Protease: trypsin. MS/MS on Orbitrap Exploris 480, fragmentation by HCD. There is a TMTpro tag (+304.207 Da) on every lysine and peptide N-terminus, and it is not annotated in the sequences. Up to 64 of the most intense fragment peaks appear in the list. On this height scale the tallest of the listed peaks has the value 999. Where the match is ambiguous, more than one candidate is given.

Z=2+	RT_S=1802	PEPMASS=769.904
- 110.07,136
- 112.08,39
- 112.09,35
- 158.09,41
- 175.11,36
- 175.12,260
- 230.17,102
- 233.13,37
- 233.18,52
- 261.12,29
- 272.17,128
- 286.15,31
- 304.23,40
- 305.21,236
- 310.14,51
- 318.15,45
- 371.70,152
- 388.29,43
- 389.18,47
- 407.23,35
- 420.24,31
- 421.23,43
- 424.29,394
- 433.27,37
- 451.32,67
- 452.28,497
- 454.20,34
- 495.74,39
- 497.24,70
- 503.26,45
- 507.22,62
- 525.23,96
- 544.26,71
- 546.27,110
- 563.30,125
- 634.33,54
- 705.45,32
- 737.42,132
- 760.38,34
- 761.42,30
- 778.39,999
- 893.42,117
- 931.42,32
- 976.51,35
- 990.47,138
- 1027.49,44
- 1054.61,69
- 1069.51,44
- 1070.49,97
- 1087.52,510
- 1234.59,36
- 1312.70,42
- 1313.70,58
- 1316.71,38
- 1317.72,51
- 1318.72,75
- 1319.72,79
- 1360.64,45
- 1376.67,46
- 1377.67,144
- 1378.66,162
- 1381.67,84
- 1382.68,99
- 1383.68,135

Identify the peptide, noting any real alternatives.
FPPDGSAPYGAR
Confidence: 0.99

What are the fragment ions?
778.39 y8; 1087.52 y11; 452.28 b1; 424.29 a1; 175.12 y1; 305.21 intact tag; 990.47 y10; 563.30 y5; 893.42 y9; 546.27 y5-NH3; 1070.49 y11-NH3; 525.23 int PPDGSA; 544.26 y11^2+; 634.33 y6; 310.14 int PPD; 389.18 int APYG; 318.15 int PYG; 1069.51 y11-H2O; 158.09 y1-NH3; 495.74 y10^2+; 233.13 int PY-CO; 112.09 R-NH3 immonium; 976.51 b7; 454.20 int PPDGS; 760.38 y8-H2O; 286.15 y3-NH3; 761.42 b4; 261.12 int PY

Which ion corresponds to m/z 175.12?
It is y1 at m/z 175.12: the last residue (R), charge 1+.

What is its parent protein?
Fructose-1,6-bisphosphatase 1 (Fbp1, Q9QXD6), residues 233 to 244.

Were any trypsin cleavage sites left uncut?
None were missed.